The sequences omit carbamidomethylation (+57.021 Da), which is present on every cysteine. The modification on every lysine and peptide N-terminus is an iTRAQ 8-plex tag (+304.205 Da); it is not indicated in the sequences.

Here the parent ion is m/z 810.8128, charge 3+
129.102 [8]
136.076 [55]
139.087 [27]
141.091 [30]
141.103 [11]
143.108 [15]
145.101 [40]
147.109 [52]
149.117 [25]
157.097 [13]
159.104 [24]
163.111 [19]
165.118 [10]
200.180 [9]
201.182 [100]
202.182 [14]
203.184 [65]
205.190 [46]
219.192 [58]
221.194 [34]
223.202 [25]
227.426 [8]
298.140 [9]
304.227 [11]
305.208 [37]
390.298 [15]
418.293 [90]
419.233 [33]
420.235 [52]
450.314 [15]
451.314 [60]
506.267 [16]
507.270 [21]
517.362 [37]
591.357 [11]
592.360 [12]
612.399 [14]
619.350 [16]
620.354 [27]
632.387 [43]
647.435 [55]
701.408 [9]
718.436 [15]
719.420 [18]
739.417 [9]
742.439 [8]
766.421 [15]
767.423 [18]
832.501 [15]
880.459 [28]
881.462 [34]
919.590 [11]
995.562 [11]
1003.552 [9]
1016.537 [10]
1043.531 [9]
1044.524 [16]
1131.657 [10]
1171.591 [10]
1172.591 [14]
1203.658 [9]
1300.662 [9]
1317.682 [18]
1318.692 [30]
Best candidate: LVN[+0.9840]SLYPDGSKPVK 99%
Modifications: deamidation on N3 | Elemental formula: C90[13C]21H184N25[15N]3O31 | Monoisotopic mass: 2429.4298 Da | Precursor error: -5.4 ppm | Share of listed intensity explained: 30% | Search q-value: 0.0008 | Measured neutral mass: 2429.417 Da | Order taken from the database: P7-D8, G9-K11, P12-V13
Peak identities:
ion	m/z
b1	418.293
y1	451.314
imm. Y	136.076
y3	647.435
b3	632.387
b2	517.362
intact tag	305.208
b4	719.420
b5	832.501
a1	390.298
y8++	718.436
y6++	612.399
b6	995.562
b4-H2O	701.408

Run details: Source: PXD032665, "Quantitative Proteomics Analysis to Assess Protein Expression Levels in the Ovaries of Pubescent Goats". Sample: Capra hircus. Proteolysis: trypsin. Data were collected on Q Exactive HF.